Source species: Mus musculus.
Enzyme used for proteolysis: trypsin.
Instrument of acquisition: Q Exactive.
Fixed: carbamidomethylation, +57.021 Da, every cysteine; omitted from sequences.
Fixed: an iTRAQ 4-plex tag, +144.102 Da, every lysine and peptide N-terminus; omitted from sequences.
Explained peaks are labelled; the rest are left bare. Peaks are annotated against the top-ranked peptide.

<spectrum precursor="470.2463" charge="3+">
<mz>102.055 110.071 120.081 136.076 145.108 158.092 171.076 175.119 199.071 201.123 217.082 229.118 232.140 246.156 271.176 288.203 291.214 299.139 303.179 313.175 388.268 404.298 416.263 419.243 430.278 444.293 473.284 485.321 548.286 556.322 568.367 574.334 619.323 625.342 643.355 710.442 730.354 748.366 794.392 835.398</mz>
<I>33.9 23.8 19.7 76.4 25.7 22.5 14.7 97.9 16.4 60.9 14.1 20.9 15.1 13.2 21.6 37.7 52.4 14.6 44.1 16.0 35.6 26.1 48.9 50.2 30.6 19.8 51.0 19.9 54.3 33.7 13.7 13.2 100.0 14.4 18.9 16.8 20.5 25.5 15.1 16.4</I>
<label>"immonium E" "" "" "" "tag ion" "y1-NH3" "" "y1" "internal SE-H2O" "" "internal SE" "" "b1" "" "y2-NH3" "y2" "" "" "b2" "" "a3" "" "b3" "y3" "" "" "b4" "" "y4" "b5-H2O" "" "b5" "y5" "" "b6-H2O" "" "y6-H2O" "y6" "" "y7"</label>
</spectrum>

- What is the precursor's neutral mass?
  1407.717 Da, from (m/z − 1.00728) × 3.

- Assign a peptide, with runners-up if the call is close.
  - SALGTSEAEMLR 0.99

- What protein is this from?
  Predicted gene, 57848 (Tsc22d4, Q3U1U6), residues 445 to 456.

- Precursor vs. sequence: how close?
  Theoretical m/z = 470.2456, thus error = +1.5 ppm.